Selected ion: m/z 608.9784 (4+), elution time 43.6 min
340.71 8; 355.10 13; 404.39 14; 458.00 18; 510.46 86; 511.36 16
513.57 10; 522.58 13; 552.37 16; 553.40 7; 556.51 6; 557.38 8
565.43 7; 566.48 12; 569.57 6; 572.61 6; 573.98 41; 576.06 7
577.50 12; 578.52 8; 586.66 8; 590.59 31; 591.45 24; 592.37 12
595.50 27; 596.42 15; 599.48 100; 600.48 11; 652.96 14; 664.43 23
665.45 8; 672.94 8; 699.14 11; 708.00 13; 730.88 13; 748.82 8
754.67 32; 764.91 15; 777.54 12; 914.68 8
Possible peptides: none found

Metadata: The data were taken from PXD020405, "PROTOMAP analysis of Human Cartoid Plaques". The biological source of the sample is Homo sapiens. Recorded for this sample: material: carotid atherosclerotic plaque tissue; clinical group: carotid atherosclerosis; method: SDS-PAGE in-gel tryptic digest, label-free LC-MS/MS; fraction: gel band 3. The enzyme used for digestion was trypsin. Fragmentation was done with CID. Expect fragment mass errors of up to 0.5 m/z.